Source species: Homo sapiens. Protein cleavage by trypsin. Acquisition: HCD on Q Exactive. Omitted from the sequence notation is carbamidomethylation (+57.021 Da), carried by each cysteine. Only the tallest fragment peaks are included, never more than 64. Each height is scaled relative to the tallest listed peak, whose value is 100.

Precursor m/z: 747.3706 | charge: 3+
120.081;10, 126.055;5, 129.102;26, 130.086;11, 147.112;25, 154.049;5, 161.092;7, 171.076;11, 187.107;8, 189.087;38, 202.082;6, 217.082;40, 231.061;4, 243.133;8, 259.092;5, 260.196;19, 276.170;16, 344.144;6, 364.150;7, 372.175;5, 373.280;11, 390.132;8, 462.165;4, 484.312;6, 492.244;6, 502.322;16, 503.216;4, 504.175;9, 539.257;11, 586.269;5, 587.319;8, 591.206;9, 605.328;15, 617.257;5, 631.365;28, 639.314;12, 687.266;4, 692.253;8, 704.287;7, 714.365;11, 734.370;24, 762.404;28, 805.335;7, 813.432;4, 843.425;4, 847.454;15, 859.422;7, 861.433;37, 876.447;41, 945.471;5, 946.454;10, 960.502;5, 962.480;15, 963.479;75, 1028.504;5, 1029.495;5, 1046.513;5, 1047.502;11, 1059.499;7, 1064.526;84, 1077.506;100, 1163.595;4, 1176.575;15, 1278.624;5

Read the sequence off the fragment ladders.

The precursor's neutral mass is 2239.090 Da, given m/z 747.3706 and charge 3+.

From the C-terminus, the y series, with water plus one proton (19.018) as its origin:
y1 147.112: +128.094 = K
y2 260.196: +113.084 = L/I
y3 373.280: +113.084 = L/I
y4 502.322: +129.042 = a mass that would fit E
y5 631.365: +129.043 = E
y6 762.404: +131.039 = M
y7 876.447: +114.043 = N
y8 963.479: +87.032 = S
y9 1064.526: +101.047 = T
y10 1163.595: +99.069 = V
y11 1278.624: +115.029 = D
Between the last y ion and the whole peptide (MH+): 961.47 = an unresolved gap

The b ions, taken from the N-terminus, build up from a proton (1.007):
b2 217.082: +216.075 = a gap that fits D + T, or E + S (order open)
b3 364.150: +147.068 = F
b4 492.244: +128.094 = K
b5 605.328: +113.084 = L/I
b6 734.370: +129.042 = E
b7 847.454: +113.084 = L/I
b8 962.480: +115.026 = D
b9 1077.506: +115.026 = D
b10 1176.575: +99.069 = V

These singly charged ions give only part of the sequence: [gap 216.075]FKLELDDVTSNME[gap 129.042]LLK. Read L as L or I.

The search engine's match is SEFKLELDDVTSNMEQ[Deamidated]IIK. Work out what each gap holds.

- SE: calculated 216.075, observed 216.075
- Q[Deamidated]: calculated 129.043, observed 129.042
The peptide's calculated mass is 2239.093 Da.

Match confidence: 99%
Peak annotations: imm. F = 120.081, y1-H2O+ = 129.102, y1-NH3+ = 130.086, y1+ = 147.112, a2+ = 189.087, internal SN = 202.082, b2+ = 217.082, internal DD = 231.061, internal LE = 243.133, internal EQ[Deamidated] = 259.092, y2+ = 260.196, internal FK = 276.170, internal LDD = 344.144, b3+ = 364.150, internal EQ[Deamidated]I = 372.175, y3+ = 373.280, internal MEQ[Deamidated] = 390.132, internal SNME = 462.165, y4-H2O+ = 484.312, b4+ = 492.244, y4+ = 502.322, internal MEQ[Deamidated]I = 503.216, internal NMEQ[Deamidated] = 504.175, b9++ = 539.257, b5-H2O+ = 587.319, b5+ = 605.328, y5+ = 631.365, b11++ = 639.314, b6+ = 734.370, y6+ = 762.404, b7+ = 847.454, y7-NH3+ = 859.422, y7+ = 876.447, y8-NH3+ = 946.454, b8+ = 962.480, y8+ = 963.479, y9-H2O+ = 1046.513, b18++ = 1047.502, b9-H2O+ = 1059.499, y9+ = 1064.526, b9+ = 1077.506, y10+ = 1163.595, b10+ = 1176.575, y11+ = 1278.624